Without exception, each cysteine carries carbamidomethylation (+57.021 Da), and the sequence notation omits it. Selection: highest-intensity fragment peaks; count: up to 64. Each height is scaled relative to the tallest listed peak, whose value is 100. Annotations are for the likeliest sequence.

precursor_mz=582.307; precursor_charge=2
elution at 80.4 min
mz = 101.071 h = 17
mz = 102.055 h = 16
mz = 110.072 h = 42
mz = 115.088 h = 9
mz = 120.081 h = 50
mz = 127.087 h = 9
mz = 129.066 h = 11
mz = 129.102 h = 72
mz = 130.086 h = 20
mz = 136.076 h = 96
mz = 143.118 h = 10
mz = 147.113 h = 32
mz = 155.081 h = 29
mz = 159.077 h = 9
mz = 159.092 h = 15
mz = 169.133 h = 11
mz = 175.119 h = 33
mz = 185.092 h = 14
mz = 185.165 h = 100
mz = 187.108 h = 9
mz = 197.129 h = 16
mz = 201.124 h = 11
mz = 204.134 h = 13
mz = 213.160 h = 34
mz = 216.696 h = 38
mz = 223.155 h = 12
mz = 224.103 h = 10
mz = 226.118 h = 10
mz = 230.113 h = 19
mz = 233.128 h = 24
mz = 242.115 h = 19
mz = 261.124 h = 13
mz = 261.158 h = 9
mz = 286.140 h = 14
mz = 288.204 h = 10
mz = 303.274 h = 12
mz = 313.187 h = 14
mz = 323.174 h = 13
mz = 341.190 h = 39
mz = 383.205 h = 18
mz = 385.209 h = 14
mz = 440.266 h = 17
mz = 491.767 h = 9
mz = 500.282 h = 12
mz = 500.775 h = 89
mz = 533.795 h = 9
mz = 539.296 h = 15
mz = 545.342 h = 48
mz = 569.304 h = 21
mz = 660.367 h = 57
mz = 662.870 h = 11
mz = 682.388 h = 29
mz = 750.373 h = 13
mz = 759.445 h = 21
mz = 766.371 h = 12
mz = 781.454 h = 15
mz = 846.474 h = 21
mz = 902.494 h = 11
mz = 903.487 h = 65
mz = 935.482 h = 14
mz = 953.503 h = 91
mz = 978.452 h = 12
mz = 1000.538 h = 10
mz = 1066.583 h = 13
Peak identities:
175.119	y1
288.204	y2
545.342	y5
660.367	y6
759.445	y7
846.474	y8
903.487	y9
1000.538	y10
500.775	y10++
261.124	b2
491.767	y10-H2O++
233.128	a2
224.103	int(PGS-H2O)
242.115	int(PGS)
136.076	imm. Y
What it could be:
  YPGSVN(deam)SAVLR | 0.99
PTMs: deamidation on N6 | Elemental formula: C51H82N14O17 | Calculated monoisotopic mass: 1162.5982 Da | Matched intensity: 33% | Bond coverage: 8 of 10 | From protein: Neurofascin (NFASC, O94856) | Residues: 681-691 | Neutral mass: 1162.599 Da

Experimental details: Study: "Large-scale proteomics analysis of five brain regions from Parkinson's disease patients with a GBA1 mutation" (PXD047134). The sample analysed here came from Homo sapiens. Recorded for this sample: material: brain tissue; clinical group: control. Proteins were subjected to digestion with trypsin. Instrument: Q Exactive HF (fragmentation by HCD).